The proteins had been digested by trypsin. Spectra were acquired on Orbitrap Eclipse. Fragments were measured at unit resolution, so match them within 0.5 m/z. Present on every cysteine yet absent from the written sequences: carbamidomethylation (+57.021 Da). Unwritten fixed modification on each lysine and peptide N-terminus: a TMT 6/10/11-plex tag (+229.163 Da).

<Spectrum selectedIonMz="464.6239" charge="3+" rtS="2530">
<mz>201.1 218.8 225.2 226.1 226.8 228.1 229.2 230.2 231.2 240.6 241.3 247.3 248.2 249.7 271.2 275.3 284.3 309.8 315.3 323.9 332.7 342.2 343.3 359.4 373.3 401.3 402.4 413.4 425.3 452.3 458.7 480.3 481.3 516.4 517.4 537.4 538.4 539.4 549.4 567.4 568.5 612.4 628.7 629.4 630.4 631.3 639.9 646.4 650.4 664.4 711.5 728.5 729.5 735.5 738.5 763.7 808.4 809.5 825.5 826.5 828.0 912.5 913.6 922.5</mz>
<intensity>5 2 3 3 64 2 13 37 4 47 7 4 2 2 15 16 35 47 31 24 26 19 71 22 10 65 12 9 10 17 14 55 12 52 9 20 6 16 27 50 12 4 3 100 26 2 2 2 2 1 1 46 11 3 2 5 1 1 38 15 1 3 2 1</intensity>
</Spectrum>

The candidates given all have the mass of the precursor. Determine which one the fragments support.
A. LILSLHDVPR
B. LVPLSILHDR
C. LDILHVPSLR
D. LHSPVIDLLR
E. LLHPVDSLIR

The answer is LHSPVIDLLR, option D.

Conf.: confident, 99%
Assigned peaks: 401.3 = y3; 201.1 = y3++; 516.4 = y4; 629.4 = y5; 728.5 = y6; 825.5 = y7; 413.4 = y7++; 912.5 = y8; 343.3 = b1; 480.3 = b2; 240.6 = b2++; 567.4 = b3; 284.3 = b3++; 664.4 = b4; 332.7 = b4++; 271.2 = y2-NH3; 612.4 = y5-NH3; 549.4 = b3-H2O; 646.4 = b4-H2O; 373.3 = b5-H2O++; 452.3 = a2; 539.4 = a3; 315.3 = a1 or y5++; 458.7 = p-H2O+++; 402.4 = y3 13C; 481.3 = b2 13C; 517.4 = y4 13C; 568.5 = b3 13C; 630.4 = y5 13C; 729.5 = y6 13C; 826.5 = y7 13C; 913.6 = y8 13C